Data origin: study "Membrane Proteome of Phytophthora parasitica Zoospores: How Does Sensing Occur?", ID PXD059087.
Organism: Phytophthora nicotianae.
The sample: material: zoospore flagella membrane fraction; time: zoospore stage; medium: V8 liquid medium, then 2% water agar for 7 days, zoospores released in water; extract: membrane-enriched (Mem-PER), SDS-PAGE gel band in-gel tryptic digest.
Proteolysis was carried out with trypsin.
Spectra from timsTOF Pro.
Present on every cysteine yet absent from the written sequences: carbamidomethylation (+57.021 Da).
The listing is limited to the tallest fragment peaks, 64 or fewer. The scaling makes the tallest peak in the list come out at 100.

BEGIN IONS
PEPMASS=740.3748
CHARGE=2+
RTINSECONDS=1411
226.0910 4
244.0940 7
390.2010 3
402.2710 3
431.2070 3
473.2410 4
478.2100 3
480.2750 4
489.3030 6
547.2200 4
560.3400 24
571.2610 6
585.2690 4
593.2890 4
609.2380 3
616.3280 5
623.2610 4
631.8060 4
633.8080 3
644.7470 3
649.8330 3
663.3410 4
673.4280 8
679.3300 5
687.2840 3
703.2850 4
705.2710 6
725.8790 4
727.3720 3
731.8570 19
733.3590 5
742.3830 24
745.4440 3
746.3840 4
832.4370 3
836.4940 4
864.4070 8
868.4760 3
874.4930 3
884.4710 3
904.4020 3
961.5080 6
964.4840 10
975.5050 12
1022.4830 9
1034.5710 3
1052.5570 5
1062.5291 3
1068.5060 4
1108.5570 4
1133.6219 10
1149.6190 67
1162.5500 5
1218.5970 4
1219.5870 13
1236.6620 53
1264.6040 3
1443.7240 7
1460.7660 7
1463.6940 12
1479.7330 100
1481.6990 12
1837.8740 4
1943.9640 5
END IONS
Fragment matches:
  1479.73 precursor
  1149.62 y11
  1236.66 y12
  560.34 y6
  731.86 precursor-NH3^2
  673.43 y7
  244.09 b2
  1052.56 y10
  836.49 y8
  1034.57 y10-H2O
  402.27 y4
Match: NESPSEYIGTAAIK
ID confidence: very strong
Monoisotopic mass: 1478.7253 Da
Bond coverage: 7 of 13